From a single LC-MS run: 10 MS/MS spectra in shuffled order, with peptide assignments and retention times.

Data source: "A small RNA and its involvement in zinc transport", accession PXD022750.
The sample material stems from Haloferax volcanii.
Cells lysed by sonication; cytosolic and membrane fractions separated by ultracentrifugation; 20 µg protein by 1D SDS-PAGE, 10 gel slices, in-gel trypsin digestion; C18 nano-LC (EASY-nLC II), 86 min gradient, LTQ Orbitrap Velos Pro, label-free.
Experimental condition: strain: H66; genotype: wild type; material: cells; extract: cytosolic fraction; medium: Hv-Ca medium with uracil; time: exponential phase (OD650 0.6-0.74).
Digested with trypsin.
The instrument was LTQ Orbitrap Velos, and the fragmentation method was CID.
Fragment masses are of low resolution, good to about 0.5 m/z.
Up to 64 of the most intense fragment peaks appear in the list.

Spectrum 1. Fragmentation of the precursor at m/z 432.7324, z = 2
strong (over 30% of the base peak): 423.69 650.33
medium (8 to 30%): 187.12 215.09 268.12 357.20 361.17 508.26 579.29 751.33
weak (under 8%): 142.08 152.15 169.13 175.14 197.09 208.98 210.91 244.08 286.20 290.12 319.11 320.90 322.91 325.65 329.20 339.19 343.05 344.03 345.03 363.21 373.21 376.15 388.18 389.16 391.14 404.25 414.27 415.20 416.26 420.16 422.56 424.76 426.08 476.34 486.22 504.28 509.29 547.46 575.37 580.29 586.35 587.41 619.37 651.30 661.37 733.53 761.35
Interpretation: ITAAFADR
Confidence: almost certain, 99%
Marked peaks:
a2+: 187.12
b2-H2O+: 197.09
b2+: 215.09
b3-H2O+: 268.12
b3+: 286.20
y6++: 325.65
a4+: 329.20
b4+: 357.20
y3+: 361.17
y7++: 376.15
parent-H2O++: 423.69
b5-H2O+: 486.22
b5+: 504.28
y4+: 508.26
y4+ 13C: 509.29
y5+: 579.29
y5+ 13C: 580.29
y6+: 650.33
y6+ 13C: 651.30
y7+: 751.33
Eluted at 29.0 min

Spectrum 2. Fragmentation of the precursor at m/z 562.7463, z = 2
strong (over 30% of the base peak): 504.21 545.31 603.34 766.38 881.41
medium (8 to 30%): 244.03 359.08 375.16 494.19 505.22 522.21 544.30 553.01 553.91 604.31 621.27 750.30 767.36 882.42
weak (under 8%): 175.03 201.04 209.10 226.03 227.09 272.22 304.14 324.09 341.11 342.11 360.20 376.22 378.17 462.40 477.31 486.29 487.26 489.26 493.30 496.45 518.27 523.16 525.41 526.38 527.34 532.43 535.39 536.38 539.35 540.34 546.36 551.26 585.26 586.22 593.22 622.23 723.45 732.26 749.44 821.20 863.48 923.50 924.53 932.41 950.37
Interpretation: DQDYVEAER
Confidence: almost certain, 99%
Marked peaks:
y1+: 175.03
b2-H2O+: 226.03
b2-NH3+: 227.09
b2+: 244.03
y2+: 304.14
b3-H2O+: 341.11
b3-NH3+: 342.11
b3+: 359.08
b3+ 13C: 360.20
y3+: 375.16
y3+ 13C: 376.22
y4-H2O+: 486.29
a4+: 494.19
y4+: 504.21
y4+ 13C: 505.22
b4+: 522.21
b4+ 13C: 523.16
parent-H2O++: 553.91
y5-H2O+: 585.26
a5+: 593.22
y5+: 603.34
y5+ 13C: 604.31
b5+: 621.27
b5+ 13C: 622.23
b6-H2O+: 732.26
y6-NH3+: 749.44
b6+: 750.30
y6+: 766.38
y6+ 13C: 767.36
y7-H2O+: 863.48
y7+: 881.41
y7+ 13C: 882.42
b8-H2O+: 932.41
b8+: 950.37
Eluted at 26.7 min

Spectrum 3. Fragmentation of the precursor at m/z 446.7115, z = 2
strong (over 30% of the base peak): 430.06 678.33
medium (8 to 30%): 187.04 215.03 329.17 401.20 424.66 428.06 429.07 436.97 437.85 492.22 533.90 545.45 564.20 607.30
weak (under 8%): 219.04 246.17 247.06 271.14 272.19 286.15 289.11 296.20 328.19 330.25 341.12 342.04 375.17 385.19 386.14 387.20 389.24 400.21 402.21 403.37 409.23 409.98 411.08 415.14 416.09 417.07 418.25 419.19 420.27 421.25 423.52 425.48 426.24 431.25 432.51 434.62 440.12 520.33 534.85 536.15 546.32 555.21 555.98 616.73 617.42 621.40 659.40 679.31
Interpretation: DVADYGPR
Confidence: almost certain, 99%
Marked peaks:
a2+: 187.04
b2+: 215.03
y2+: 272.19
b3+: 286.15
y3+: 329.17
b4+: 401.20
b4+ 13C: 402.21
parent-H2O++: 437.85
y4+: 492.22
b5+: 564.20
y5+: 607.30
y6+: 678.33
y6+ 13C: 679.31
Eluted at 28.4 min

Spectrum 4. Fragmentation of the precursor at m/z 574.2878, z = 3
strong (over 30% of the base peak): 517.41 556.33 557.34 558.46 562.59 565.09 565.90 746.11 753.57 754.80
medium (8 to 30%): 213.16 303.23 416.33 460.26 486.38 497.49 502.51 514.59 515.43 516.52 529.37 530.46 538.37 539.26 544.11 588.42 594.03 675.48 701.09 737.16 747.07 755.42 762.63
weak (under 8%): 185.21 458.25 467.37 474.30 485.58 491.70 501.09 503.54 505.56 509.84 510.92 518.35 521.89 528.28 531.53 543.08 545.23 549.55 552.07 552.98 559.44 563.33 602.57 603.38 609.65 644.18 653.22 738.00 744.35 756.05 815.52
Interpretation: LVWTDEAGSSSATLQR
Confidence: highly likely, 95%
Marked peaks:
a2+: 185.21
b2+: 213.16
y2+: 303.23
y3+: 416.33
y4+: 517.41
y4+ 13C: 518.35
y5+: 588.42
b12-H2O++: 594.03
y6+: 675.48
b14-H2O++: 701.09
b6+: 744.35
y7+: 762.63
b7+: 815.52
Eluted at 52.2 min

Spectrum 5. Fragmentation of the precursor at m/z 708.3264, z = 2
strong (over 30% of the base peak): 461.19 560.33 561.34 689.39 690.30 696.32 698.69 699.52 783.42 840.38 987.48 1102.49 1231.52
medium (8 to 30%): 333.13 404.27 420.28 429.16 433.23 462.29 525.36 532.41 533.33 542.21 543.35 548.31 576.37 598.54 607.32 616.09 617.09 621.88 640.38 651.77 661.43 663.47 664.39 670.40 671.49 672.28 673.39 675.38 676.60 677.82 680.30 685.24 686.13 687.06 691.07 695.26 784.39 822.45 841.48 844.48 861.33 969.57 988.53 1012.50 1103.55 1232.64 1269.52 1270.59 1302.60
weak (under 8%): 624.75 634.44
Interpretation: IAEDFGSYEAWK
Confidence: almost certain, 99%
Marked peaks:
y2+: 333.13
y3+: 404.27
b4+: 429.16
y4+: 533.33
a5+: 548.31
b5+: 576.37
y11++: 651.77
y5+: 696.32
y6+: 783.42
y6+ 13C: 784.39
y7+: 840.38
y7+ 13C: 841.48
y8+: 987.48
y8+ 13C: 988.53
b9+: 1012.50
y9+: 1102.49
y9+ 13C: 1103.55
y10+: 1231.52
y10+ 13C: 1232.64
b11+: 1269.52
b11+ 13C: 1270.59
y11+: 1302.60
Eluted at 56.0 min

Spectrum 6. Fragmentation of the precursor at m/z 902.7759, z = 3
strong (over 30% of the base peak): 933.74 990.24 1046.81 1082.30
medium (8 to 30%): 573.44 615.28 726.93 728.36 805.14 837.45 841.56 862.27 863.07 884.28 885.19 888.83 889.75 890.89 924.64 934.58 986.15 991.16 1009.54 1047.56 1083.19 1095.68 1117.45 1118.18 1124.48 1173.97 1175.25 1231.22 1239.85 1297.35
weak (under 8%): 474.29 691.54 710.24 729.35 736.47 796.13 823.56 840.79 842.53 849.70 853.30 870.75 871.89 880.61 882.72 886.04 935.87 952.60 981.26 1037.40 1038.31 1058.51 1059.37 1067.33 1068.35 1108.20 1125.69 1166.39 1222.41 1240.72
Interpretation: LDEDAALLAADGVAEKDGDTYVIDAR
Confidence: almost certain, 99%
Marked peaks:
y4+: 474.29
y5+: 573.44
b6+: 615.28
y12++: 691.54
y13++: 726.93
b7+: 728.36
b7+ 13C: 729.35
y6+: 736.47
y15++: 805.14
y7+: 837.45
b8+: 841.56
b8+ 13C: 842.53
b17++: 849.70
y16++: 862.27
y18-H2O++: 924.64
y18++: 933.74
y8+: 952.60
b20++: 986.15
y19++: 990.24
y9+: 1009.54
y20++: 1046.81
y21++: 1082.30
b22++ or y22++: 1117.45
y10+: 1124.48
b23++: 1173.97
y23++: 1175.25
y24++: 1239.85
y25++: 1297.35
Eluted at 71.4 min

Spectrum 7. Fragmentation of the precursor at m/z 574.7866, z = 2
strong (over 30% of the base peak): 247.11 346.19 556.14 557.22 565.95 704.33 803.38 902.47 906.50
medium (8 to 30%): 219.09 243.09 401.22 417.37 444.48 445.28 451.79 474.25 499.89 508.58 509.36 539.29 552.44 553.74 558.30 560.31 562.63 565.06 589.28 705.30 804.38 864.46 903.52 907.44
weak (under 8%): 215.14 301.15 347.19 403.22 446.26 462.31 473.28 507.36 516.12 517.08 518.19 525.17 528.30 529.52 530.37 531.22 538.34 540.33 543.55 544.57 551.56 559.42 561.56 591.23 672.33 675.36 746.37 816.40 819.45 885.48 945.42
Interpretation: VFVVDDANNR
Confidence: almost certain, 99%
Marked peaks:
a2+: 219.09
b2+: 247.11
b3+: 346.19
y3+: 403.22
a4+: 417.37
b4+: 445.28
b4+ 13C: 446.26
y8++: 451.79
y4+: 474.25
b5+: 560.31
parent-H2O++: 565.95
y5+: 589.28
b6+: 675.36
y6+: 704.33
y6+ 13C: 705.30
b7+: 746.37
y7+: 803.38
y7+ 13C: 804.38
y8-NH3+: 885.48
y8+: 902.47
y8+ 13C: 903.52
Eluted at 34.9 min

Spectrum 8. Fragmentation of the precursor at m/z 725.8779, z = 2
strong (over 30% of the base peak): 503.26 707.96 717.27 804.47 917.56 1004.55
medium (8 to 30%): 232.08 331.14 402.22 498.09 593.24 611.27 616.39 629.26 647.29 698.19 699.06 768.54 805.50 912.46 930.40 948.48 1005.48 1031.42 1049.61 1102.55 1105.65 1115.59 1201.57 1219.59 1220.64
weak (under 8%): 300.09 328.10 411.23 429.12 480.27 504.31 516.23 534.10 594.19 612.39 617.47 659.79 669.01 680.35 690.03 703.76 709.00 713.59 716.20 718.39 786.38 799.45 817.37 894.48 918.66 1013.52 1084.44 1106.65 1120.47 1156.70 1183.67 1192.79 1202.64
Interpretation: GGSGSTSLSTLTAVGR
Confidence: almost certain, 99%
Marked peaks:
y2+: 232.08
b5-H2O+: 328.10
y3+: 331.14
y4+: 402.22
b6-H2O+: 429.12
y5+: 503.26
y5+ 13C: 504.31
b7-H2O+: 516.23
b7+: 534.10
y6+: 616.39
y6+ 13C: 617.47
b8-H2O+: 629.26
b8+: 647.29
y14++: 669.01
y8-H2O+: 786.38
y8+: 804.47
y8+ 13C: 805.50
b10-H2O+: 817.37
y9+: 917.56
y9+ 13C: 918.66
b11-H2O+: 930.40
b11+: 948.48
y10+: 1004.55
y10+ 13C: 1005.48
b12-H2O+: 1031.42
b12+: 1049.61
b13-H2O+: 1102.55
y11+: 1105.65
y11+ 13C: 1106.65
b13+: 1120.47
b14-H2O+: 1201.57
b14-H2O+ 13C: 1202.64
b14+: 1219.59
b14+ 13C: 1220.64
Eluted at 41.1 min

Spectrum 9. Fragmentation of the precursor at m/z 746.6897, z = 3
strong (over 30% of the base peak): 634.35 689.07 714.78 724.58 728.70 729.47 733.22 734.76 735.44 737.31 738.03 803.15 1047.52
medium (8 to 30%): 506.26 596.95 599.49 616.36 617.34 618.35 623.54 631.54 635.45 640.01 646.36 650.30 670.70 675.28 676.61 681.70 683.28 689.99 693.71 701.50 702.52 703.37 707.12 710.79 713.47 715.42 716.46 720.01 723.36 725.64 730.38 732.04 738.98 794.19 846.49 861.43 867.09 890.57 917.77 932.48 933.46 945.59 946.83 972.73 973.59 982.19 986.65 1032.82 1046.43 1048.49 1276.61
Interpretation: [Acetyl]-SSEQKPFVTDDTQVQTETR
Confidence: almost certain, 98%
Marked peaks:
y4+: 506.26
y10++: 596.95
y5-H2O+: 616.36
y5+: 634.35
y5+ 13C: 635.45
b12++: 689.07
y6-H2O+: 715.42
y6-H2O+ 13C: 716.46
y6+: 733.22
b14++: 803.15
b7+: 846.49
y7+: 861.43
b15++: 867.09
b16++: 917.77
b17++: 982.19
b18++: 1032.82
b9+: 1046.43
b11+: 1276.61
Eluted at 39.8 min

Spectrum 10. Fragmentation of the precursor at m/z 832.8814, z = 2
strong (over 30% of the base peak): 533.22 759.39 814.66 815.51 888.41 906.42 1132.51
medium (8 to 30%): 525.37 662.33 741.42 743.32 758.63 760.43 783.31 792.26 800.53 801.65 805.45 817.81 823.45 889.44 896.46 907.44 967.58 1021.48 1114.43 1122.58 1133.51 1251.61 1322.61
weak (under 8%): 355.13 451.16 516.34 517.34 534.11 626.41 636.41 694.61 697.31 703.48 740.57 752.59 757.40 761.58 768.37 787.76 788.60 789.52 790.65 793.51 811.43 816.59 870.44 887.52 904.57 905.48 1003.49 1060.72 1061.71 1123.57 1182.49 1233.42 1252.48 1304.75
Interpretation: AATVAETDFPEPM[Oxidation]NR
Confidence: almost certain, 99%
Marked peaks:
y4-NH3+: 516.34
b6-H2O+: 525.37
y4+: 533.22
y4+ 13C: 534.11
y5+: 662.33
b8-H2O+ or y6-H2O+: 741.42
y6+ or b8+: 759.39
b9-H2O+: 888.41
y7+: 906.42
y7+ 13C: 907.44
y8+: 1021.48
y9+: 1122.58
y9+ 13C: 1123.57
b11+: 1132.51
b11+ 13C: 1133.51
y10+: 1251.61
y10+ 13C: 1252.48
y11+: 1322.61
Eluted at 44.8 min